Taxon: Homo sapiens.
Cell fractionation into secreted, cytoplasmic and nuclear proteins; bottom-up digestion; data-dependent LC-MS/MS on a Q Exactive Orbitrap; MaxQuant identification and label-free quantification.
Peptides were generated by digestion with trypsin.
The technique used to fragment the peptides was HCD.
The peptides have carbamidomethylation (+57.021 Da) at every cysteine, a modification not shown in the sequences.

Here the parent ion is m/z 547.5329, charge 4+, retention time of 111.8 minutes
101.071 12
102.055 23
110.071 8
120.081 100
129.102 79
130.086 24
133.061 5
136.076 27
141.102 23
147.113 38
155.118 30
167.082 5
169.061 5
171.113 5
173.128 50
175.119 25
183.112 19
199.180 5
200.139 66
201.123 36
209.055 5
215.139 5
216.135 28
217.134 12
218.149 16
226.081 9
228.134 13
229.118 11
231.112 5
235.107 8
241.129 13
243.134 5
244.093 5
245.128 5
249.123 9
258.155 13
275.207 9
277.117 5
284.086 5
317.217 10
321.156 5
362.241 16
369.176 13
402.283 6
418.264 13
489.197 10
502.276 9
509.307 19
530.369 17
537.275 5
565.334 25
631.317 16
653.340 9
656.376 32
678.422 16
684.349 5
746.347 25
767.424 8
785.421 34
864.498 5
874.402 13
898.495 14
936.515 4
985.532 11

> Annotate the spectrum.
imm Q	101.071
imm E	102.055
imm F	120.081
y1-H2O	129.102
y1-NH3	130.086
y1	147.113
a2	200.139
b2	228.134
y2	275.207
y3	362.241
internal PFED	489.197
internal TRPF	502.276
y4	509.307
y5	656.376
y6	785.421
y7	898.495
y8	985.532

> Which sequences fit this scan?
NITRPFEDQTSLEFFSKK (confidence 99%)

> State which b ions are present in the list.
b2.

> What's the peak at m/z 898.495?
The identity of the m/z 898.495 peak is y7: the last 7 residues (LEFFSKK), charge 1+.

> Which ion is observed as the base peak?
For m/z 120.081, the assignment is imm F: the immonium ion of phenylalanine.

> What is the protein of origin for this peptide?
Ribosome production factor 2 homolog (RPF2, Q9H7B2), residues 67 to 84.